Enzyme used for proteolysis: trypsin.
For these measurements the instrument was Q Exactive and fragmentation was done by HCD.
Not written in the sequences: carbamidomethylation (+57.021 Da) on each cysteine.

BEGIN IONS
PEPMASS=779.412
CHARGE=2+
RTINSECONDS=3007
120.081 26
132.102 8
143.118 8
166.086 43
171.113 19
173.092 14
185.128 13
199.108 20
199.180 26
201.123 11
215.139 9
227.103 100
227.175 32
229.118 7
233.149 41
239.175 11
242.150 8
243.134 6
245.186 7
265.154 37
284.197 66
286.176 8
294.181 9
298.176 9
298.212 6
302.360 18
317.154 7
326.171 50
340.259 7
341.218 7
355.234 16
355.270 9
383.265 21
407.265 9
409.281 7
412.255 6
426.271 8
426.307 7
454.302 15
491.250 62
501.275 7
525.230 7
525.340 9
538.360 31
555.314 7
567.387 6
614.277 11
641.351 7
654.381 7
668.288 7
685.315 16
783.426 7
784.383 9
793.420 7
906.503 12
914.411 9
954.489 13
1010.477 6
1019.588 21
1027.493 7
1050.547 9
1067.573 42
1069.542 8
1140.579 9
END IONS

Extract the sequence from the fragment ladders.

Neutral precursor mass: 1556.809 Da, from m/z 779.412 at charge 2+.

y ladder, read from the C-terminal end, beginning with water plus a proton (19.018):
y1 166.086: +147.068 = F
y2 265.154: +99.068 = V
y4 491.250: +226.096 = a gap (could be E + P, in either order)
What is left from the last y ion to MH+: 1066.57 = unidentified residues

b series, read from the N-terminus, starting from a proton (1.007):
b2 171.113: +170.106 = a gap (could be A + V, or G + L/I, in either order)
b3 284.197: +113.084 = L/I
b4 383.265: +99.068 = V
b5 454.302: +71.037 = A
b6 525.340: +71.038 = A
b7 654.381: +129.041 = E
b8 783.426: +129.045 = E
b10 954.489: +171.063 = a gap (could be G + N, in either order)
b11 1067.573: +113.084 = L/I

From these steps alone: <gap 170.106>LVAAEE<gap 171.063>L<gap 226.096>VF. L = Leu or Ile.

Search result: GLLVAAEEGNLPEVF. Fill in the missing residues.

GL accounts for the 170.106 gap (calc. 170.106).
GN accounts for the 171.063 gap (calc. 171.064).
PE accounts for the 226.096 gap (calc. 226.095).
Whole peptide: calculated 1556.809 Da, measured 1556.809.

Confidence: confident, 99%
Fragment matches: imm. F = 120.08, a2 = 143.12, y1 = 166.09, b2 = 171.11, internal VAA = 242.15, y2 = 265.15, b3 = 284.20, internal PEV = 326.17, internal LVAA = 355.23, a4 = 355.27, b4 = 383.27, a5 = 426.31, b5 = 454.30, y4 = 491.25, b6 = 525.34, b7 = 654.38, b8 = 783.43, b10 = 954.49, b11-NH3 = 1050.55, b11 = 1067.57